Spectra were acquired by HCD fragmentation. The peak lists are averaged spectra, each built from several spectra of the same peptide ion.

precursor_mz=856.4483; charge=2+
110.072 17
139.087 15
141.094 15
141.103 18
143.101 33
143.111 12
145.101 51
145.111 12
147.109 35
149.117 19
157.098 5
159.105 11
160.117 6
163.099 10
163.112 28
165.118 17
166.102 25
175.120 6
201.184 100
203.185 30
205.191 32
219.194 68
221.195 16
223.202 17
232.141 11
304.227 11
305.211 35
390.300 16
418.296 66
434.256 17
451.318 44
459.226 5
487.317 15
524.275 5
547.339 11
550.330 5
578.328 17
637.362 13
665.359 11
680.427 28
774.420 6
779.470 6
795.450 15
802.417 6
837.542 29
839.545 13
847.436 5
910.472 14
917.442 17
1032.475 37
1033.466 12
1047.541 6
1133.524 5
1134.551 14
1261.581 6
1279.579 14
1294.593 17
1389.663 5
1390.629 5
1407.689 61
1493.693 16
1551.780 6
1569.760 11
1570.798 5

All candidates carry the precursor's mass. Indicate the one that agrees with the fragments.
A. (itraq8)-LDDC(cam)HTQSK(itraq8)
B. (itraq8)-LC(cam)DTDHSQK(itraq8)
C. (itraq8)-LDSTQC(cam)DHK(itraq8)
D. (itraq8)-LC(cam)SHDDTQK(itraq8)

Candidate D. Matches (b and y ions) = 4 for A, 7 for B, 4 for C and 17 for D.

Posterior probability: 99%
Matched peaks: y_1+ at 451.318, y_3+ at 680.427, y_4+ at 795.450, y_5+ at 910.472, y_6+ at 1047.541, y_6++ at 524.275, y_7+ at 1134.551, y_8+ at 1294.593, b_1+ at 418.296, b_2+ at 578.328, b_3+ at 665.359, b_4+ at 802.417, b_5+ at 917.442, b_5++ at 459.226, b_6+ at 1032.475, b_7+ at 1133.524, b_8+ at 1261.581, a_1+ at 390.300, a_2+ at 550.330, a_3+ at 637.362, a_4+ at 774.420, parent-H2O++ at 847.436, H immonium at 110.072, cleaved tag at 305.211, b_6+ isotope at 1033.466